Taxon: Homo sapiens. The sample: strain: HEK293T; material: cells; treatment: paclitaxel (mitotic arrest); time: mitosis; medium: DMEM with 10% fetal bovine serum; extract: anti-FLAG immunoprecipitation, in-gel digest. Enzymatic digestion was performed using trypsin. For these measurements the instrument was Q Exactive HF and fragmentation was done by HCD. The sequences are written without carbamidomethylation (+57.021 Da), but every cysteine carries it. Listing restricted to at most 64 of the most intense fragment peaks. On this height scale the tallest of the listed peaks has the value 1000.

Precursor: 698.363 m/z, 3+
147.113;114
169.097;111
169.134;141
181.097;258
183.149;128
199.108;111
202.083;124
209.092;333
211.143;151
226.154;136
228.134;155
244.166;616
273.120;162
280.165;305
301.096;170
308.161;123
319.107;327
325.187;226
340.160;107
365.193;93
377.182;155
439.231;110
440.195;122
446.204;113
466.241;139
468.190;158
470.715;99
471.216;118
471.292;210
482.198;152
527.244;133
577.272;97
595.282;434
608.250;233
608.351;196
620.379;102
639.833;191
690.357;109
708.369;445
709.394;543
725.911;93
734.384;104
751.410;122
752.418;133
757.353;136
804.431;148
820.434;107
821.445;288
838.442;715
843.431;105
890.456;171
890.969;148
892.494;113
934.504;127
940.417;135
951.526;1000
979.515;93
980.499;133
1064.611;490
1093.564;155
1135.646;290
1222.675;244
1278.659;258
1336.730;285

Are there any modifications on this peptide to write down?
No, none to report.

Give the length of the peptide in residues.
Peptide length = 19 residues.

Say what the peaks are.
951.526 y8, 838.442 y7, 244.166 y2, 709.394 y6, 1064.611 y9, 209.092 b2-H2O, 319.107 int(CSA), 1135.646 y10, 1336.730 y12, 1222.675 y11, 325.187 int(NLP), 471.292 y4, 608.351 y5, 301.096 int(CSA-H2O), 273.120 int(NSA), 468.190 b4-H2O, 228.134 int(LN), 482.198 int(ETHN), 211.143 int(LP), 466.241 int(THNL), 226.154 y2-H2O, 757.353 b7, 940.417 b9-H2O, 752.418 y14-NH3(2+), 183.149 int(LP-CO), 934.504 y8-NH3, 202.083 int(NS), 308.161 b3-H2O, 147.113 y1, 199.108 a2, 820.434 y7-H2O, 365.193 int(HNL)

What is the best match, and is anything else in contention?
EPVCSALNSAILETHNLPK
Posterior probability: 99%
Not ruled out: none

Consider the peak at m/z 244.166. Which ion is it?
The signal at m/z 244.166 is annotated y2: the last 2 residues (PK), charge 1+.

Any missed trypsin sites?
None present.